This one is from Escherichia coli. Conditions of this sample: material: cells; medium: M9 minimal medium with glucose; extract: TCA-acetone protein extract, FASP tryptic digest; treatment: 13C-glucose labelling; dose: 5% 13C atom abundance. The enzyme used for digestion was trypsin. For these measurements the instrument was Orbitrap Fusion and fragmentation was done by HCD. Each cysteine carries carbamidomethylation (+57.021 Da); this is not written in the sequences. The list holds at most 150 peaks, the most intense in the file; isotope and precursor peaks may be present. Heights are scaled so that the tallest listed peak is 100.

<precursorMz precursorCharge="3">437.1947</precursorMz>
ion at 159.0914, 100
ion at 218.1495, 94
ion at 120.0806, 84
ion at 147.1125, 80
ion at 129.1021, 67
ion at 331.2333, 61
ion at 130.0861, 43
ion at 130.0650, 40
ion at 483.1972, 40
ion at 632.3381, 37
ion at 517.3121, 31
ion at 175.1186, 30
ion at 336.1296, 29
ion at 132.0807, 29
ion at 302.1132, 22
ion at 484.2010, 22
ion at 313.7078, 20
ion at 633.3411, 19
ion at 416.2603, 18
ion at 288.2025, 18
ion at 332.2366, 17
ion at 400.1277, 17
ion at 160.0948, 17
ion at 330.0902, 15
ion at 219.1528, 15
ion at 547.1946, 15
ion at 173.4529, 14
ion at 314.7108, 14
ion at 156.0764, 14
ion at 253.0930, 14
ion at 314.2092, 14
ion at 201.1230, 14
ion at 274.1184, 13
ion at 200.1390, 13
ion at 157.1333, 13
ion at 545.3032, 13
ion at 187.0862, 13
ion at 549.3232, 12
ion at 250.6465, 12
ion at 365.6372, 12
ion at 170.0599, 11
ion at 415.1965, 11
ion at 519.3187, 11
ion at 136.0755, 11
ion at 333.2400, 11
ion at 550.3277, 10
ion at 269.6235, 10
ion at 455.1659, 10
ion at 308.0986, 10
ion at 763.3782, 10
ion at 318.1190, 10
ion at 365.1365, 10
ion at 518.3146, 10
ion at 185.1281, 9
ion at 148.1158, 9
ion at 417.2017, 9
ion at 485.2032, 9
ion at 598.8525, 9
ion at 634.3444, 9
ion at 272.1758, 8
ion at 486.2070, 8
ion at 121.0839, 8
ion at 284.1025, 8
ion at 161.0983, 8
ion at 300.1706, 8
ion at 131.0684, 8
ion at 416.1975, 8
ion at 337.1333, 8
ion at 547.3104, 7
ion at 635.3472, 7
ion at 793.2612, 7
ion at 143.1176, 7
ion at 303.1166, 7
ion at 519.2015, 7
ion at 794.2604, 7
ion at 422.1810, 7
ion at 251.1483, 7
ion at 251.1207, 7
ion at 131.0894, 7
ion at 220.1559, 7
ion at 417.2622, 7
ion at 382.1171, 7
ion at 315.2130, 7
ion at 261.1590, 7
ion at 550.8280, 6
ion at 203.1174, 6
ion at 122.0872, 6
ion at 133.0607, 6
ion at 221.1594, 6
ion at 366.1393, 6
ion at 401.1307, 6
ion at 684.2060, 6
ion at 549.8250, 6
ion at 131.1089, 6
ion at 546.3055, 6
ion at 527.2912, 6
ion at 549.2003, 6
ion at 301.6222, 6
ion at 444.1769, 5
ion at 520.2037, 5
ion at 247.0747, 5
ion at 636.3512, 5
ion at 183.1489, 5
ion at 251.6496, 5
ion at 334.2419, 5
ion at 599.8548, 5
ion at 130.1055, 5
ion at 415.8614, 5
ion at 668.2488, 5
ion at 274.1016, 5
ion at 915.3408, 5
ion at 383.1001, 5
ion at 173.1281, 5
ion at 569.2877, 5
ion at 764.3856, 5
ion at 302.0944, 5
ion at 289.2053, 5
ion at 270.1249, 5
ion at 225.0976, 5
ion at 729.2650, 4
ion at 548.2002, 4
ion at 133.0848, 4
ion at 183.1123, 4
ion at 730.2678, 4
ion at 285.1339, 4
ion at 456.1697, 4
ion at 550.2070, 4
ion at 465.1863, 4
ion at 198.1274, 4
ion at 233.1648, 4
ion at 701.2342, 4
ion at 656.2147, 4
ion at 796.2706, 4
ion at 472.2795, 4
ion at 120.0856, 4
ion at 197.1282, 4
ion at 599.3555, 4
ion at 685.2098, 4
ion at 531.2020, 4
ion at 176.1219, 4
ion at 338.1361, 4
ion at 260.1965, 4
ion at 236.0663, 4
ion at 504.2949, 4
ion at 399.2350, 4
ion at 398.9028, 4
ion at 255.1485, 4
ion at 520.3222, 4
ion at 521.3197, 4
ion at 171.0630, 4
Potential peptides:
* M[+15.9949]DHFMDWLAK - 0.90
* MDH[+15.9949]FMDWLAK - 0.05
Mods: oxidation on M1
Mass error: -0.6 ppm
Matched intensity: 60%
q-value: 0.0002
Protein match: Formate acetyltransferase 1 (pflB, P09373)
Protein positions: 480-489
Protein's organism: Escherichia coli
Precursor neutral mass: 1308.562 Da
Residues the ladder does not order: M1-H3
Peak annotations (first sequence):
ion	m/z
immonium F	120.0806
immonium F iso1	121.0839
y1-H2O	129.1021
y1-NH3	130.0861
y1-H2O iso1	130.1055
y1-NH3 iso1	131.0894
y1	147.1125
y1 iso1	148.1158
internal LA-CO	157.1333
immonium W	159.0914
immonium W iso1	160.0948
internal LA	185.1281
y2-H2O	200.1390
y2-NH3	201.1230
y2	218.1495
y2 iso1	219.1528
internal DH-CO	225.0976
internal MD	247.0747
y4-NH3^2	250.6465
y4-NH3^2 iso1	251.1483
internal DH	253.0930
internal WL-CO	272.1758
b4^2	274.1016
internal DW-CO	274.1184
internal HF	285.1339
internal WL	300.1706
internal DW	302.1132
internal DW iso1	303.1166
y3	331.2333
y3 iso1	332.2366
b3-CH4SO	336.1296
b3-CH4SO iso1	337.1333
b3-CH4SO iso2	338.1361
b3-H2O	382.1171
b3	400.1277
b3 iso1	401.1307
internal DWL	415.1965
precursor-CH4SO^3	415.8614
precursor-CH4SO^3 iso1	416.1975
b4-CH4SO	483.1972
b4-CH4SO iso1	484.2010
b4-CH4SO iso2	485.2032
y4	517.3121
y4 iso1	518.3146
a4	519.2015
internal DHFM	531.2020
b4	547.1946
b4 iso1	548.2002
y5	632.3381
y5 iso1	633.3411
y5 iso2	634.3444
b6-CH4SO	729.2650
y6	763.3782
y6 iso1	764.3856
b6	793.2612
b6 iso1	794.2604
b7-CH4SO	915.3408